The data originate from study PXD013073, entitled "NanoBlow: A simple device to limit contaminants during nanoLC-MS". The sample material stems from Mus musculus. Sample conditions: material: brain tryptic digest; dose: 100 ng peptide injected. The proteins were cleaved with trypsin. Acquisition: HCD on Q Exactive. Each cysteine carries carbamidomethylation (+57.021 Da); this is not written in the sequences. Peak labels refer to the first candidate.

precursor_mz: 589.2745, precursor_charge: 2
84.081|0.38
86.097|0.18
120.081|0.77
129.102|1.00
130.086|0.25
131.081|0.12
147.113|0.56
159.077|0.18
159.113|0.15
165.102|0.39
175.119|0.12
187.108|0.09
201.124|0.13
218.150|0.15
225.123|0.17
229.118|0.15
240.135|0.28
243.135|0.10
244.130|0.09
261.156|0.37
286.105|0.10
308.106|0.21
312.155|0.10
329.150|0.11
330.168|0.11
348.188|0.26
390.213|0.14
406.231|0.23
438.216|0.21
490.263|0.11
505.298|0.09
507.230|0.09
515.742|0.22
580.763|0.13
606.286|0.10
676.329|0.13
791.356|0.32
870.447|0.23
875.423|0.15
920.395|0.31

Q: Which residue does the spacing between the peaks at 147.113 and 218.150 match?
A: Here the gap is 71.037, a match for alanine (A) with its residue mass of 71.037.

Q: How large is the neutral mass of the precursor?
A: That works out to 1176.534 Da: (m/z − 1.00728) × 2.

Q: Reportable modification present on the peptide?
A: Nope.

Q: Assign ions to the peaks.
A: [(147.113, "y1 +K"), (218.150, "y2 +A"), (406.231, "y4 +ST"), (505.298, "y5 +V"), (870.447, "y8 +NNH"), (515.742, "y9^2+ +C"), (308.106, "b2 +FC"), (129.102, "y1-18"), (130.086, "y1-17"), (201.124, "y2-17"), (507.230, "y9-17^2+"), (580.763, "p-17^2+"), (84.081, "Imm-K-17"), (120.081, "Imm-F")]

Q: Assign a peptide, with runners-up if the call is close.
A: FCNNHVSTAK
Certainty: 0.95

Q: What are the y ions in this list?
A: y1, y2, y4, y5, y8 and y9.

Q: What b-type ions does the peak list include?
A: b2.